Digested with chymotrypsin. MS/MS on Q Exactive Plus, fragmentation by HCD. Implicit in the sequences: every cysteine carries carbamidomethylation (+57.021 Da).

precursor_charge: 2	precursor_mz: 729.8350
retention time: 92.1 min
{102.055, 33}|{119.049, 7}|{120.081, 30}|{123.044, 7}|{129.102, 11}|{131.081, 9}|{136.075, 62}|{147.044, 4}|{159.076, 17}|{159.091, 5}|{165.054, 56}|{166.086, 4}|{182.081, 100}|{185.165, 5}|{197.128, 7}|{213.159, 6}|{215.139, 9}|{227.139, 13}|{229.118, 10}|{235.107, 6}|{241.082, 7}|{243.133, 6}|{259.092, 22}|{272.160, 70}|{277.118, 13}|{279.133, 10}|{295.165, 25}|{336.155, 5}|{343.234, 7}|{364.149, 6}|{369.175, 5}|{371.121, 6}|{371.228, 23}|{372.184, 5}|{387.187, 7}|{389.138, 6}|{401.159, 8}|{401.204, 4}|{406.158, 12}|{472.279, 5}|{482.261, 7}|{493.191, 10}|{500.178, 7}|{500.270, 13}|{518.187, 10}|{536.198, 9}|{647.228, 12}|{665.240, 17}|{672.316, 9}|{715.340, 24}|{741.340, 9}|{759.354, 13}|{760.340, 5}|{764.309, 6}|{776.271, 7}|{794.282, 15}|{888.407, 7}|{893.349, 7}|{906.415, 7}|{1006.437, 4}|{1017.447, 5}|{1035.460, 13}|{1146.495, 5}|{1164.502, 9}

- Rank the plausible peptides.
  SAIVEGDSFEEIY (confidence 0.99)

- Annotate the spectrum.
  182.08 -> y1; 295.17 -> y2; 159.08 -> b2; 272.16 -> b3; 371.23 -> b4; 500.27 -> b5; 672.32 -> b7; 759.35 -> b8; 906.42 -> b9; 1035.46 -> b10; 1164.50 -> b11; 482.26 -> b5-H2O; 741.34 -> b8-H2O; 888.41 -> b9-H2O; 1017.45 -> b10-H2O; 1146.50 -> b11-H2O; 131.08 -> a2; 343.23 -> a4; 472.28 -> a5; 185.17 -> int IV-CO; 213.16 -> int IV; 215.14 -> int EI-CO; 229.12 -> int VE; 235.11 -> int SF; 241.08 -> int EE-H2O; 243.13 -> int EI; 259.09 -> int EE; 277.12 -> int FE; 364.15 -> int SFE; 406.16 -> int FEE; 493.19 -> int SFEE; 102.06 -> immonium E; 120.08 -> immonium F; 136.08 -> immonium Y

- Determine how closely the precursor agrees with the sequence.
  The calculated m/z is 729.8354, so the error is -0.5 ppm.

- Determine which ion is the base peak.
  The signal at m/z 182.081 is annotated y1: the last residue (Y), charge 1+.